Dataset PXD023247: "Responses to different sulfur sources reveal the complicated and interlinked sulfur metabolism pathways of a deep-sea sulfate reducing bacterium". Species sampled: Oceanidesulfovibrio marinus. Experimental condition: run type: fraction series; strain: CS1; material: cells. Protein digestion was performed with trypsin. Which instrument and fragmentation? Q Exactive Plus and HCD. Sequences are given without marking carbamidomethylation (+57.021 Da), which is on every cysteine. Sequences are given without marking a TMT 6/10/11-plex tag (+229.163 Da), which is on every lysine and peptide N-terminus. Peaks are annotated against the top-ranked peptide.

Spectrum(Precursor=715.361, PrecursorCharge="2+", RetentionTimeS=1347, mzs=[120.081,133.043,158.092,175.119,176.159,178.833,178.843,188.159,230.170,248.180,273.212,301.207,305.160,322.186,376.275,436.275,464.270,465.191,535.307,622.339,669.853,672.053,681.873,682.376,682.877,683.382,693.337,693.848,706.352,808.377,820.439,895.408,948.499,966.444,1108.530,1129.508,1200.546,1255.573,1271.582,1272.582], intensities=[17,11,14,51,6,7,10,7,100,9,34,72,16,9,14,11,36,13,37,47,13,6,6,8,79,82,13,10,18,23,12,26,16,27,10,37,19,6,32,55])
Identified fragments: 175.119 = y1+, 322.186 = y2+, 808.377 = y6+, 895.408 = y7+, 966.444 = y8+, 1129.508 = y9+, 301.207 = b1+, 464.270 = b2+, 535.307 = b3+, 622.339 = b4+, 820.439 = b6+, 948.499 = b7+, 1108.530 = b8+, 158.092 = y1-NH3+, 305.160 = y2-NH3+, 465.191 = y3-NH3+, 273.212 = a1+, 436.275 = a2+, 706.352 = precursor-H2O++, 120.081 = imm F, 133.043 = imm C(cam), 230.170 = whole tag
Plausible peptides: {"AYASPTQCFR": "near certain"}
PTMs: only the fixed ones
Elemental formula: C60[13C]4H97N16[15N]O18S
Monoisotopic mass: 1428.7023 Da
Cleavages seen: 8 of 9
Protein: Serine--tRNA ligase (serS, A0A6P1ZL60)
Location: 253-262
Organism: Oceanidesulfovibrio marinus
Measured neutral mass: 1428.707 Da